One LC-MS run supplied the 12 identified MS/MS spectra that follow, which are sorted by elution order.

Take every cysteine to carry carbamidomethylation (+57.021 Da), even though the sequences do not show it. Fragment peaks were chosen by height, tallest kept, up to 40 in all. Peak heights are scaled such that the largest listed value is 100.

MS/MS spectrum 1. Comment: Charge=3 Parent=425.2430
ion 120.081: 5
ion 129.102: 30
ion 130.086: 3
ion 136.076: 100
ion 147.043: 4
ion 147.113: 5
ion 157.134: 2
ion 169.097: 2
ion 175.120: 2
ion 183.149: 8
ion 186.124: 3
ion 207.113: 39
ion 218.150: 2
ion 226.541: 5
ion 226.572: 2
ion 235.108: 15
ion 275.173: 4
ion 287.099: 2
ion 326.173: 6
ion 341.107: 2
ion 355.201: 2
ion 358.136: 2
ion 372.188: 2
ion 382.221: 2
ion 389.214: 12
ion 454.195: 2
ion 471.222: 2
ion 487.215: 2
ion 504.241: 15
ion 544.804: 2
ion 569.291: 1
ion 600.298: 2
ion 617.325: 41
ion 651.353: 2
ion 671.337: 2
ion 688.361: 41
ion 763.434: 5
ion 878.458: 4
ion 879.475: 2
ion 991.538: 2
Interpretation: GKPIDPEKVYK
P(correct): 0.99
Fragment assignments:
ion 120.081: 5 [?]
ion 129.102: 30 [y1-H2O]
ion 130.086: 3 [y1-NH3]
ion 136.076: 100 [imm Y]
ion 147.043: 4 [?]
ion 147.113: 5 [y1]
ion 157.134: 2 [?]
ion 169.097: 2 [b2-NH3]
ion 175.120: 2 [?]
ion 183.149: 8 [?]
ion 186.124: 3 [b2]
ion 207.113: 39 [?]
ion 218.150: 2 [?]
ion 226.541: 5 [?]
ion 226.572: 2 [?]
ion 235.108: 15 [?]
ion 275.173: 4 [?]
ion 287.099: 2 [?]
ion 326.173: 6 [internal-PID]
ion 341.107: 2 [?]
ion 355.201: 2 [internal-PEK]
ion 358.136: 2 [?]
ion 372.188: 2 [?]
ion 382.221: 2 [y6 2+]
ion 389.214: 12 [?]
ion 454.195: 2 [?]
ion 471.222: 2 [?]
ion 487.215: 2 [?]
ion 504.241: 15 [?]
ion 544.804: 2 [y9 2+]
ion 569.291: 1 [?]
ion 600.298: 2 [?]
ion 617.325: 41 [internal-PEKVY]
ion 651.353: 2 [?]
ion 671.337: 2 [?]
ion 688.361: 41 [?]
ion 763.434: 5 [y6]
ion 878.458: 4 [y7]
ion 879.475: 2 [?]
ion 991.538: 2 [y8]

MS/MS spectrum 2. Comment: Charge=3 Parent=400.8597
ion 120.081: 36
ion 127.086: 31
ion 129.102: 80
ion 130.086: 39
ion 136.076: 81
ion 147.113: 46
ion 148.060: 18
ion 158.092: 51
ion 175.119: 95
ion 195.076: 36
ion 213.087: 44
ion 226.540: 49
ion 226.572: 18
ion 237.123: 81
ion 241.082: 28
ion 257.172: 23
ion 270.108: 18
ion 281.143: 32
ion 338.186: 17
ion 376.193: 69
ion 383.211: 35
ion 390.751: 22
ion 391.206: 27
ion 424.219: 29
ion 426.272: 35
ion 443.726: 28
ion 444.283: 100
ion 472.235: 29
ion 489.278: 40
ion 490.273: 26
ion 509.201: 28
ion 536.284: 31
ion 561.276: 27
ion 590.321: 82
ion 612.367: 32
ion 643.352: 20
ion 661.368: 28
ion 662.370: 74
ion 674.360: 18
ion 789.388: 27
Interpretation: QEGPDLHNYK
P(correct): 0.99
Fragment assignments:
ion 120.081: 36 [?]
ion 127.086: 31 [?]
ion 129.102: 80 [y1-H2O]
ion 130.086: 39 [y1-NH3]
ion 136.076: 81 [imm Y]
ion 147.113: 46 [y1]
ion 148.060: 18 [?]
ion 158.092: 51 [?]
ion 175.119: 95 [?]
ion 195.076: 36 [?]
ion 213.087: 44 [?]
ion 226.540: 49 [?]
ion 226.572: 18 [?]
ion 237.123: 81 [?]
ion 241.082: 28 [b2-NH3]
ion 257.172: 23 [?]
ion 270.108: 18 [internal-GPD]
ion 281.143: 32 [y4 2+]
ion 338.186: 17 [?]
ion 376.193: 69 [?]
ion 383.211: 35 [?]
ion 390.751: 22 [?]
ion 391.206: 27 [?]
ion 424.219: 29 [y3]
ion 426.272: 35 [?]
ion 443.726: 28 [y7 2+]
ion 444.283: 100 [?]
ion 472.235: 29 [y8 2+]
ion 489.278: 40 [?]
ion 490.273: 26 [?]
ion 509.201: 28 [b5-H2O]
ion 536.284: 31 [?]
ion 561.276: 27 [y4]
ion 590.321: 82 [?]
ion 612.367: 32 [?]
ion 643.352: 20 [?]
ion 661.368: 28 [?]
ion 662.370: 74 [?]
ion 674.360: 18 [y5]
ion 789.388: 27 [y6]

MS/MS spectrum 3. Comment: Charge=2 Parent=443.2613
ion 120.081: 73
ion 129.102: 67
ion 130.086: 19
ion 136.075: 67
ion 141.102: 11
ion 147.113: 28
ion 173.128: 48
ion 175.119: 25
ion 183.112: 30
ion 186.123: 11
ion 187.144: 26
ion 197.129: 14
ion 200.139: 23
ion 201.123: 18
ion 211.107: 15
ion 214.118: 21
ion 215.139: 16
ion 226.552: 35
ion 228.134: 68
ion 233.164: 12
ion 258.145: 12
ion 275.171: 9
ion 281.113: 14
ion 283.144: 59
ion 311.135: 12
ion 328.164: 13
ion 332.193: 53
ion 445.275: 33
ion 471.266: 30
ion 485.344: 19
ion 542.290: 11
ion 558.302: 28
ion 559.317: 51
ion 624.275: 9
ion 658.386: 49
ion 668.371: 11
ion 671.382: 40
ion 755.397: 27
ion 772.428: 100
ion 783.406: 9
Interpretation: INVNIGQK
P(correct): 0.99
Fragment assignments:
ion 120.081: 73 [?]
ion 129.102: 67 [y1-H2O]
ion 130.086: 19 [y1-NH3]
ion 136.075: 67 [?]
ion 141.102: 11 [?]
ion 147.113: 28 [y1]
ion 173.128: 48 [?]
ion 175.119: 25 [?]
ion 183.112: 30 [?]
ion 186.123: 11 [internal-NV-CO]
ion 187.144: 26 [?]
ion 197.129: 14 [?]
ion 200.139: 23 [a2]
ion 201.123: 18 [?]
ion 211.107: 15 [b2-NH3]
ion 214.118: 21 [internal-NV]
ion 215.139: 16 [?]
ion 226.552: 35 [?]
ion 228.134: 68 [b2]
ion 233.164: 12 [?]
ion 258.145: 12 [y2-NH3]
ion 275.171: 9 [y2]
ion 281.113: 14 [?]
ion 283.144: 59 [?]
ion 311.135: 12 [?]
ion 328.164: 13 [?]
ion 332.193: 53 [y3]
ion 445.275: 33 [y4]
ion 471.266: 30 [?]
ion 485.344: 19 [?]
ion 542.290: 11 [y5-NH3]
ion 558.302: 28 [?]
ion 559.317: 51 [y5]
ion 624.275: 9 [?]
ion 658.386: 49 [y6]
ion 668.371: 11 [?]
ion 671.382: 40 [?]
ion 755.397: 27 [y7-NH3]
ion 772.428: 100 [y7]
ion 783.406: 9 [?]

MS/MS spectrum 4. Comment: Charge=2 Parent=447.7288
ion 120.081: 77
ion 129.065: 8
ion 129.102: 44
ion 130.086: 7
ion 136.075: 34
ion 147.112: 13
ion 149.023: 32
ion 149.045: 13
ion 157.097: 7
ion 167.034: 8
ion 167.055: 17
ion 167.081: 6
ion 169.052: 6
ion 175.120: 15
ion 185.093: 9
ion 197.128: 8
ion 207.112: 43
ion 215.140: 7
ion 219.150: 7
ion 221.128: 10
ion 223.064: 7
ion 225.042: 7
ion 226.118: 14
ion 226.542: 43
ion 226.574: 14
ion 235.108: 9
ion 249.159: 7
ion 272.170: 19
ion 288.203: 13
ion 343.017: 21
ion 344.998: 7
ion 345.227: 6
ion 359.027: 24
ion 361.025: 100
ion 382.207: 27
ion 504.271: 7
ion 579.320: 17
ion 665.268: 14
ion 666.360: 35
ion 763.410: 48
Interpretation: MPSSFGIR
P(correct): 0.99
Fragment assignments:
ion 120.081: 77 [imm F]
ion 129.065: 8 [?]
ion 129.102: 44 [?]
ion 130.086: 7 [?]
ion 136.075: 34 [?]
ion 147.112: 13 [?]
ion 149.023: 32 [?]
ion 149.045: 13 [?]
ion 157.097: 7 [?]
ion 167.034: 8 [?]
ion 167.055: 17 [?]
ion 167.081: 6 [?]
ion 169.052: 6 [?]
ion 175.120: 15 [y1]
ion 185.093: 9 [?]
ion 197.128: 8 [?]
ion 207.112: 43 [?]
ion 215.140: 7 [?]
ion 219.150: 7 [?]
ion 221.128: 10 [?]
ion 223.064: 7 [?]
ion 225.042: 7 [?]
ion 226.118: 14 [?]
ion 226.542: 43 [?]
ion 226.574: 14 [?]
ion 235.108: 9 [?]
ion 249.159: 7 [?]
ion 272.170: 19 [?]
ion 288.203: 13 [y2]
ion 343.017: 21 [?]
ion 344.998: 7 [?]
ion 345.227: 6 [y3]
ion 359.027: 24 [?]
ion 361.025: 100 [?]
ion 382.207: 27 [y7 2+]
ion 504.271: 7 [?]
ion 579.320: 17 [y5]
ion 665.268: 14 [?]
ion 666.360: 35 [y6]
ion 763.410: 48 [y7]

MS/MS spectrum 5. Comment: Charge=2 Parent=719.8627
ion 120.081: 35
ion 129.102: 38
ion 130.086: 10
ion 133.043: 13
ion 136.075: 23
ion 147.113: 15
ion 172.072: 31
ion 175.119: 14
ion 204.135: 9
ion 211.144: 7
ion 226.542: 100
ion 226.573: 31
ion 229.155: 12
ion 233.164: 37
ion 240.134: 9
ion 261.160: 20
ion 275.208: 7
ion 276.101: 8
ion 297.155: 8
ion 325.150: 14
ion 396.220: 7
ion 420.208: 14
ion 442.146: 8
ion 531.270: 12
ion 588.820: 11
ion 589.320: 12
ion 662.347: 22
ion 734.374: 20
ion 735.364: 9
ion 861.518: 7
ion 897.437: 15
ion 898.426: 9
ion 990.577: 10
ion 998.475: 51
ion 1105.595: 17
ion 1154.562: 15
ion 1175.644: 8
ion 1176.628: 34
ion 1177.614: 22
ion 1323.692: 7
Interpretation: GNLGVTYSNITDGK
P(correct): 0.99
Fragment assignments:
ion 120.081: 35 [?]
ion 129.102: 38 [y1-H2O]
ion 130.086: 10 [y1-NH3]
ion 133.043: 13 [?]
ion 136.075: 23 [imm Y]
ion 147.113: 15 [y1]
ion 172.072: 31 [b2]
ion 175.119: 14 [?]
ion 204.135: 9 [y2]
ion 211.144: 7 [?]
ion 226.542: 100 [?]
ion 226.573: 31 [?]
ion 229.155: 12 [?]
ion 233.164: 37 [?]
ion 240.134: 9 [?]
ion 261.160: 20 [?]
ion 275.208: 7 [?]
ion 276.101: 8 [?]
ion 297.155: 8 [?]
ion 325.150: 14 [b4-NH3]
ion 396.220: 7 [?]
ion 420.208: 14 [y4]
ion 442.146: 8 [?]
ion 531.270: 12 [?]
ion 588.820: 11 [?]
ion 589.320: 12 [?]
ion 662.347: 22 [?]
ion 734.374: 20 [y7]
ion 735.364: 9 [?]
ion 861.518: 7 [?]
ion 897.437: 15 [y8]
ion 898.426: 9 [?]
ion 990.577: 10 [?]
ion 998.475: 51 [y9]
ion 1105.595: 17 [?]
ion 1154.562: 15 [y11]
ion 1175.644: 8 [?]
ion 1176.628: 34 [?]
ion 1177.614: 22 [?]
ion 1323.692: 7 [?]

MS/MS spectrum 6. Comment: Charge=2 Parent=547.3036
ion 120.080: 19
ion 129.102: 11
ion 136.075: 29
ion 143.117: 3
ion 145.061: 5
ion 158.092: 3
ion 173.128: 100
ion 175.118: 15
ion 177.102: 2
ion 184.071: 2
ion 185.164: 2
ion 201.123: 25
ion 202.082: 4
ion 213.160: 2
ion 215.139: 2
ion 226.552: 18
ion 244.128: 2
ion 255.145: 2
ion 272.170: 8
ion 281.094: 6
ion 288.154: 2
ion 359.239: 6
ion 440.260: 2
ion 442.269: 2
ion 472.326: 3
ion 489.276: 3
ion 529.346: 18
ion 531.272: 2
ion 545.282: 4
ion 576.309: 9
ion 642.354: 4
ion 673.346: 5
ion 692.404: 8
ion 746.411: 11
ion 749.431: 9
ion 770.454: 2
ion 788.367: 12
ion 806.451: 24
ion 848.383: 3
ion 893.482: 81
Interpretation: SLSGGYGIALR
P(correct): 0.99
Fragment assignments:
ion 120.080: 19 [?]
ion 129.102: 11 [?]
ion 136.075: 29 [imm Y]
ion 143.117: 3 [?]
ion 145.061: 5 [internal-SG]
ion 158.092: 3 [y1-NH3]
ion 173.128: 100 [a2]
ion 175.118: 15 [y1]
ion 177.102: 2 [?]
ion 184.071: 2 [internal-SGG-H2O]
ion 185.164: 2 [?]
ion 201.123: 25 [b2]
ion 202.082: 4 [internal-SGG]
ion 213.160: 2 [?]
ion 215.139: 2 [?]
ion 226.552: 18 [?]
ion 244.128: 2 [?]
ion 255.145: 2 [?]
ion 272.170: 8 [?]
ion 281.094: 6 [?]
ion 288.154: 2 [b3]
ion 359.239: 6 [y3]
ion 440.260: 2 [?]
ion 442.269: 2 [?]
ion 472.326: 3 [y4]
ion 489.276: 3 [?]
ion 529.346: 18 [y5]
ion 531.272: 2 [?]
ion 545.282: 4 [?]
ion 576.309: 9 [?]
ion 642.354: 4 [?]
ion 673.346: 5 [?]
ion 692.404: 8 [y6]
ion 746.411: 11 [?]
ion 749.431: 9 [y7]
ion 770.454: 2 [?]
ion 788.367: 12 [?]
ion 806.451: 24 [y8]
ion 848.383: 3 [?]
ion 893.482: 81 [y9]

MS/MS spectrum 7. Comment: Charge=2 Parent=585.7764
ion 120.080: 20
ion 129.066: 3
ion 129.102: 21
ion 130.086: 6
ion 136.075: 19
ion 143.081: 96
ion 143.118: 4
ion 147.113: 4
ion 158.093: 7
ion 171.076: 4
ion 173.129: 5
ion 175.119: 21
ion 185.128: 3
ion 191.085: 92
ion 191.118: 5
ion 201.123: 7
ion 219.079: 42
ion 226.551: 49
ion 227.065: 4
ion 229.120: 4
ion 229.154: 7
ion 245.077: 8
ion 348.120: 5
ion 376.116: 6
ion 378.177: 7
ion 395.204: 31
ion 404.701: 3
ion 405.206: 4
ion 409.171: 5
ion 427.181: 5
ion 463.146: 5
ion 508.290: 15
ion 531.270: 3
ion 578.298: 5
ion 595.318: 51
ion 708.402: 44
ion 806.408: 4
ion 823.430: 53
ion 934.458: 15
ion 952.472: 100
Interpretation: SMEDLSIGYR
P(correct): 0.99
Fragment assignments:
ion 120.080: 20 [?]
ion 129.066: 3 [?]
ion 129.102: 21 [?]
ion 130.086: 6 [?]
ion 136.075: 19 [imm Y]
ion 143.081: 96 [?]
ion 143.118: 4 [?]
ion 147.113: 4 [?]
ion 158.093: 7 [y1-NH3]
ion 171.076: 4 [?]
ion 173.129: 5 [internal-LS-CO]
ion 175.119: 21 [y1]
ion 185.128: 3 [?]
ion 191.085: 92 [a2]
ion 191.118: 5 [?]
ion 201.123: 7 [internal-LS]
ion 219.079: 42 [b2]
ion 226.551: 49 [?]
ion 227.065: 4 [internal-ED-H2O]
ion 229.120: 4 [internal-DL]
ion 229.154: 7 [?]
ion 245.077: 8 [internal-ED]
ion 348.120: 5 [b3]
ion 376.116: 6 [internal-MED]
ion 378.177: 7 [y3-NH3]
ion 395.204: 31 [y3]
ion 404.701: 3 [?]
ion 405.206: 4 [?]
ion 409.171: 5 [?]
ion 427.181: 5 [?]
ion 463.146: 5 [b4]
ion 508.290: 15 [y4]
ion 531.270: 3 [?]
ion 578.298: 5 [y5-NH3]
ion 595.318: 51 [y5]
ion 708.402: 44 [y6]
ion 806.408: 4 [y7-NH3]
ion 823.430: 53 [y7]
ion 934.458: 15 [y8-H2O]
ion 952.472: 100 [y8]

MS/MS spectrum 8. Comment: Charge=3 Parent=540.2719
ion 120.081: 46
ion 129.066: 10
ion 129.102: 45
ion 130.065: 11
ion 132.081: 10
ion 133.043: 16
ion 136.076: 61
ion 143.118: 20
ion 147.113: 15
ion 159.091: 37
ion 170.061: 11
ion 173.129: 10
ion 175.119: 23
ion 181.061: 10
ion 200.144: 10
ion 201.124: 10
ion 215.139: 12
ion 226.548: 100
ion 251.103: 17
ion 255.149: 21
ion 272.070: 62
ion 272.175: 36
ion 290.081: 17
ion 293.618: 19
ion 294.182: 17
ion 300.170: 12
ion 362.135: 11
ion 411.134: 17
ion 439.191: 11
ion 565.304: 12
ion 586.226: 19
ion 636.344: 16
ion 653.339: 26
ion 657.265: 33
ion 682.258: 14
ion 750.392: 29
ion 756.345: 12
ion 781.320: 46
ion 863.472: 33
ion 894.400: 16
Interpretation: HVSDM(+15.99)AVLNANYLR
P(correct): 0.99
Fragment assignments:
ion 120.081: 46 [?]
ion 129.066: 10 [?]
ion 129.102: 45 [?]
ion 130.065: 11 [?]
ion 132.081: 10 [?]
ion 133.043: 16 [?]
ion 136.076: 61 [imm Y]
ion 143.118: 20 [?]
ion 147.113: 15 [?]
ion 159.091: 37 [?]
ion 170.061: 11 [?]
ion 173.129: 10 [?]
ion 175.119: 23 [y1]
ion 181.061: 10 [?]
ion 200.144: 10 [?]
ion 201.124: 10 [?]
ion 215.139: 12 [?]
ion 226.548: 100 [?]
ion 251.103: 17 [?]
ion 255.149: 21 [?]
ion 272.070: 62 [?]
ion 272.175: 36 [?]
ion 290.081: 17 [?]
ion 293.618: 19 [b5 2+]
ion 294.182: 17 [?]
ion 300.170: 12 [?]
ion 362.135: 11 [?]
ion 411.134: 17 [?]
ion 439.191: 11 [b4]
ion 565.304: 12 [y4]
ion 586.226: 19 [b5]
ion 636.344: 16 [y5]
ion 653.339: 26 [?]
ion 657.265: 33 [b6]
ion 682.258: 14 [?]
ion 750.392: 29 [y6]
ion 756.345: 12 [b7]
ion 781.320: 46 [?]
ion 863.472: 33 [y7]
ion 894.400: 16 [?]

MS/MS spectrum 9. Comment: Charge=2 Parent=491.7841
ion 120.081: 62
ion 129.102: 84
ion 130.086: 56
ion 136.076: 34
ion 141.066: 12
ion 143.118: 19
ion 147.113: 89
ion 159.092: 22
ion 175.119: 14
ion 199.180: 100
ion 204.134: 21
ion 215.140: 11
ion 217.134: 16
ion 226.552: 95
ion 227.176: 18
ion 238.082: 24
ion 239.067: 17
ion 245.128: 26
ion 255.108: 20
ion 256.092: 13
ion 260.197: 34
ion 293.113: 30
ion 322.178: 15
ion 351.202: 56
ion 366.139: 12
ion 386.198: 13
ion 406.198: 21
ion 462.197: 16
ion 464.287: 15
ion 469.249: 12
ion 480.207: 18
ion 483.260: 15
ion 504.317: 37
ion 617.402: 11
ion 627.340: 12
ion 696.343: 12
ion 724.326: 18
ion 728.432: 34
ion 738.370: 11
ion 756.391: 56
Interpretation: LIEYIFGK
P(correct): 0.99
Fragment assignments:
ion 120.081: 62 [imm F]
ion 129.102: 84 [y1-H2O]
ion 130.086: 56 [y1-NH3]
ion 136.076: 34 [imm Y]
ion 141.066: 12 [?]
ion 143.118: 19 [?]
ion 147.113: 89 [y1]
ion 159.092: 22 [?]
ion 175.119: 14 [?]
ion 199.180: 100 [a2]
ion 204.134: 21 [y2]
ion 215.140: 11 [?]
ion 217.134: 16 [?]
ion 226.552: 95 [?]
ion 227.176: 18 [b2]
ion 238.082: 24 [?]
ion 239.067: 17 [?]
ion 245.128: 26 [?]
ion 255.108: 20 [?]
ion 256.092: 13 [?]
ion 260.197: 34 [?]
ion 293.113: 30 [internal-EY]
ion 322.178: 15 [?]
ion 351.202: 56 [y3]
ion 366.139: 12 [?]
ion 386.198: 13 [?]
ion 406.198: 21 [internal-IEY]
ion 462.197: 16 [?]
ion 464.287: 15 [y4]
ion 469.249: 12 [?]
ion 480.207: 18 [?]
ion 483.260: 15 [?]
ion 504.317: 37 [?]
ion 617.402: 11 [?]
ion 627.340: 12 [?]
ion 696.343: 12 [?]
ion 724.326: 18 [?]
ion 728.432: 34 [?]
ion 738.370: 11 [?]
ion 756.391: 56 [y6]

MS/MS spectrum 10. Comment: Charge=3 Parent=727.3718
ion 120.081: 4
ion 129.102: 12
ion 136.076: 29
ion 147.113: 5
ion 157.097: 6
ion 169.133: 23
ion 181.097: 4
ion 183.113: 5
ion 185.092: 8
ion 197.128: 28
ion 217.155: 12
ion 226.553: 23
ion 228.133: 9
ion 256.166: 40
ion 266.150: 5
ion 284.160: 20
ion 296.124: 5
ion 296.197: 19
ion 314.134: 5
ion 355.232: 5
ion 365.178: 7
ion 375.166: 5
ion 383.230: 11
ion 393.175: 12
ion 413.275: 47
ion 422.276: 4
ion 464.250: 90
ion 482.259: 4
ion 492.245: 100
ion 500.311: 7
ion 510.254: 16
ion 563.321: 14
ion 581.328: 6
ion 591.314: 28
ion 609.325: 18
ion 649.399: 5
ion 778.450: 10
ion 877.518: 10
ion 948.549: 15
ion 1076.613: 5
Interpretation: LNNNQLDEYQAVENIFKK
P(correct): 0.90
Fragment assignments:
ion 120.081: 4 [imm F]
ion 129.102: 12 [y1-H2O]
ion 136.076: 29 [imm Y]
ion 147.113: 5 [y1]
ion 157.097: 6 [?]
ion 169.133: 23 [?]
ion 181.097: 4 [?]
ion 183.113: 5 [?]
ion 185.092: 8 [?]
ion 197.128: 28 [?]
ion 217.155: 12 [?]
ion 226.553: 23 [?]
ion 228.133: 9 [b2]
ion 256.166: 40 [?]
ion 266.150: 5 [?]
ion 284.160: 20 [?]
ion 296.124: 5 [?]
ion 296.197: 19 [?]
ion 314.134: 5 [?]
ion 355.232: 5 [?]
ion 365.178: 7 [?]
ion 375.166: 5 [?]
ion 383.230: 11 [?]
ion 393.175: 12 [?]
ion 413.275: 47 [?]
ion 422.276: 4 [y3]
ion 464.250: 90 [?]
ion 482.259: 4 [?]
ion 492.245: 100 [?]
ion 500.311: 7 [?]
ion 510.254: 16 [?]
ion 563.321: 14 [?]
ion 581.328: 6 [?]
ion 591.314: 28 [?]
ion 609.325: 18 [?]
ion 649.399: 5 [y5]
ion 778.450: 10 [y6]
ion 877.518: 10 [y7]
ion 948.549: 15 [y8]
ion 1076.613: 5 [y9]

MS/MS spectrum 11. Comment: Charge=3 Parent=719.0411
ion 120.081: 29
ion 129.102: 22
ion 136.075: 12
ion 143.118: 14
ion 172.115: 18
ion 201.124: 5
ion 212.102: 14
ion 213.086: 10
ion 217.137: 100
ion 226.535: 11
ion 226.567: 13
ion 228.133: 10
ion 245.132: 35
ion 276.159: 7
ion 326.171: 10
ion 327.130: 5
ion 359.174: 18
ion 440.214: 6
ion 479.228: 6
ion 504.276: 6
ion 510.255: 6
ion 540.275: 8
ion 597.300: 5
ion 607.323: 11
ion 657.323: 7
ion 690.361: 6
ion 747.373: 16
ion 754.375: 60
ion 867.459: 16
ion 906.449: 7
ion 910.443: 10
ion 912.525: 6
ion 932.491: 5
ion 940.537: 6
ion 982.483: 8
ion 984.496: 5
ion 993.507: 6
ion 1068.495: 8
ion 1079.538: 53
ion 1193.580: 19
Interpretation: GLPNRVFGVFGTYGWSGGGVK
P(correct): 0.90
Fragment assignments:
ion 120.081: 29 [imm F]
ion 129.102: 22 [y1-H2O]
ion 136.075: 12 [imm Y]
ion 143.118: 14 [a2]
ion 172.115: 18 [?]
ion 201.124: 5 [?]
ion 212.102: 14 [?]
ion 213.086: 10 [?]
ion 217.137: 100 [?]
ion 226.535: 11 [?]
ion 226.567: 13 [?]
ion 228.133: 10 [?]
ion 245.132: 35 [?]
ion 276.159: 7 [?]
ion 326.171: 10 [?]
ion 327.130: 5 [?]
ion 359.174: 18 [?]
ion 440.214: 6 [?]
ion 479.228: 6 [?]
ion 504.276: 6 [y6]
ion 510.255: 6 [?]
ion 540.275: 8 [?]
ion 597.300: 5 [?]
ion 607.323: 11 [?]
ion 657.323: 7 [?]
ion 690.361: 6 [y7]
ion 747.373: 16 [y8]
ion 754.375: 60 [?]
ion 867.459: 16 [?]
ion 906.449: 7 [?]
ion 910.443: 10 [y9]
ion 912.525: 6 [?]
ion 932.491: 5 [?]
ion 940.537: 6 [b9]
ion 982.483: 8 [?]
ion 984.496: 5 [y19-NH3 2+]
ion 993.507: 6 [?]
ion 1068.495: 8 [y11]
ion 1079.538: 53 [?]
ion 1193.580: 19 [?]

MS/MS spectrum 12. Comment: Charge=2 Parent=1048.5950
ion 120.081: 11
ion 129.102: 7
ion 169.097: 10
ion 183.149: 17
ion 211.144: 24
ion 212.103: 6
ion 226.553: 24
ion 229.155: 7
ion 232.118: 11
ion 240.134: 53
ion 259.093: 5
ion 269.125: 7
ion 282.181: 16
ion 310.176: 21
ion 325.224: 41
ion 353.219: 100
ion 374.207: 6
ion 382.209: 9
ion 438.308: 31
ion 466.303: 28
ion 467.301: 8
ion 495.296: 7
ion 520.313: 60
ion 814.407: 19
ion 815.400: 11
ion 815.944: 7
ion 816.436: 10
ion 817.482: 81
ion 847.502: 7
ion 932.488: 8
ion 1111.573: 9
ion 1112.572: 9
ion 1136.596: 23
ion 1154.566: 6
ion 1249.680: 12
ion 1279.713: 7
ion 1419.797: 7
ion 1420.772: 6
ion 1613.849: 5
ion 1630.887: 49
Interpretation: IPAALPNGLLGFDPSLPLYK
P(correct): 0.99
Fragment assignments:
ion 120.081: 11 [imm F]
ion 129.102: 7 [y1-H2O]
ion 169.097: 10 [internal-PA]
ion 183.149: 17 [a2]
ion 211.144: 24 [b2]
ion 212.103: 6 [internal-PN]
ion 226.553: 24 [?]
ion 229.155: 7 [?]
ion 232.118: 11 [?]
ion 240.134: 53 [internal-PAA]
ion 259.093: 5 [?]
ion 269.125: 7 [internal-PNG]
ion 282.181: 16 [b3]
ion 310.176: 21 [y2]
ion 325.224: 41 [a4]
ion 353.219: 100 [b4]
ion 374.207: 6 [internal-PLY]
ion 382.209: 9 [internal-LPNG]
ion 438.308: 31 [a5]
ion 466.303: 28 [b5]
ion 467.301: 8 [?]
ion 495.296: 7 [internal-PNGLL]
ion 520.313: 60 [y4]
ion 814.407: 19 [?]
ion 815.400: 11 [?]
ion 815.944: 7 [y15 2+]
ion 816.436: 10 [?]
ion 817.482: 81 [y7]
ion 847.502: 7 [b9]
ion 932.488: 8 [?]
ion 1111.573: 9 [?]
ion 1112.572: 9 [?]
ion 1136.596: 23 [y10]
ion 1154.566: 6 [?]
ion 1249.680: 12 [y11]
ion 1279.713: 7 [b13]
ion 1419.797: 7 [y13]
ion 1420.772: 6 [?]
ion 1613.849: 5 [y15-NH3]
ion 1630.887: 49 [y15]

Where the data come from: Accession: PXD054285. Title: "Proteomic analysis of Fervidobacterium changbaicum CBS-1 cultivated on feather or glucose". Species sampled: Fervidobacterium changbaicum. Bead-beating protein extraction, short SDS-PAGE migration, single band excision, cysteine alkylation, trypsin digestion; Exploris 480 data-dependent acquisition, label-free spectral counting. Sample conditions: strain: CBS-1; genome: CP026721. Enzyme: trypsin. MS/MS acquired on Orbitrap Exploris 480.